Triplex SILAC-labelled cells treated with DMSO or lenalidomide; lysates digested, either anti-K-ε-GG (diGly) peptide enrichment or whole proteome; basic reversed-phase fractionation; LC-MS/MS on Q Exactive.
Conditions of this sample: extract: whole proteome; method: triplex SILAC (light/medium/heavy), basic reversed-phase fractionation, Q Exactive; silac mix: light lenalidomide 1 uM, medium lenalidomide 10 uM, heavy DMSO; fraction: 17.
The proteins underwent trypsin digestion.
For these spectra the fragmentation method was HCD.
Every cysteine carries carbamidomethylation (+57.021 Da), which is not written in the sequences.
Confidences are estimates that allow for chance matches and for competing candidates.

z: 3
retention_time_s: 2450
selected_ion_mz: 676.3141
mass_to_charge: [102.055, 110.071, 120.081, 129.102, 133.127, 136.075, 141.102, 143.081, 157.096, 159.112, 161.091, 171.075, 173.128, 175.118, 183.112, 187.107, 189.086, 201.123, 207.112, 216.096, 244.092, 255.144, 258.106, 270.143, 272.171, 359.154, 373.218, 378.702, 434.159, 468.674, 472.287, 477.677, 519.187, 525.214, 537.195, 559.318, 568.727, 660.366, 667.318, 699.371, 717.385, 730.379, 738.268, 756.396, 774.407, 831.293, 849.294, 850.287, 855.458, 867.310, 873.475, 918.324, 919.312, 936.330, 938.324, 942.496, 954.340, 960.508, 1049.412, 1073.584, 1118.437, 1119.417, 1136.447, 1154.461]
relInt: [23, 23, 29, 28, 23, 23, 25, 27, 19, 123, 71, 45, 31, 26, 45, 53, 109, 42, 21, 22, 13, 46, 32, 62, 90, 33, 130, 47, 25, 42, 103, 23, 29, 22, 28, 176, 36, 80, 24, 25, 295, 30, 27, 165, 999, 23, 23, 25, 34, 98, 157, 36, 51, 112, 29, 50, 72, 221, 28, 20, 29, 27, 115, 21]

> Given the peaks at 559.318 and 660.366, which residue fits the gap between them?
The gap is 101.048, which matches threonine (T), residue mass 101.048.

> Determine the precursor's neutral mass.
Taking the proton mass 1.00728 off the m/z and then multiplying by 3 gives 2025.920 Da.

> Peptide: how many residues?
The peptide is 20 residues long.

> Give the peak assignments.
{"102.055": "imm. E", "129.102": "internal VG-CO", "157.096": "internal VG", "159.112": "internal SV-CO", "161.091": "a2+", "171.075": "b2-H2O+", "173.128": "internal SL-CO", "175.118": "y1+", "183.112": "internal SL-H2O", "187.107": "internal SV", "189.086": "b2+", "201.123": "internal SL", "216.096": "internal GGT", "244.092": "internal NE", "255.144": "y2-NH3+", "258.106": "b3-H2O+", "272.171": "y2+", "359.154": "b4-H2O+", "373.218": "y3+", "378.702": "y8-H2O++", "472.287": "y4+", "519.187": "b5-H2O+", "537.195": "b5+", "559.318": "y5+", "660.366": "y6+", "699.371": "y7-H2O+", "717.385": "y7+", "738.268": "b7+", "756.396": "y8-H2O+", "774.407": "y8+", "849.294": "b8-H2O+", "850.287": "b8-NH3+", "855.458": "y9-H2O+", "867.310": "b8+", "873.475": "y9+", "936.330": "b9-H2O+", "942.496": "y10-H2O+", "954.340": "b9+", "960.508": "y10+", "1049.412": "b10-H2O+", "1073.584": "y11+", "1136.447": "b11-H2O+", "1154.461": "b11+"}

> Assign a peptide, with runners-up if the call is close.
{"TSSTCSNESLSVGGTSVTPR": "99%"}

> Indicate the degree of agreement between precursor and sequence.
Taking 676.3164 as the calculated m/z, the error equals -3.4 ppm.

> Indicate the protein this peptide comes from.
TBC1 domain family member 4 (TBC1D4, O60343), residues 749 to 768.

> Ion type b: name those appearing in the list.
b2, b5, b7, b8, b9 and b11.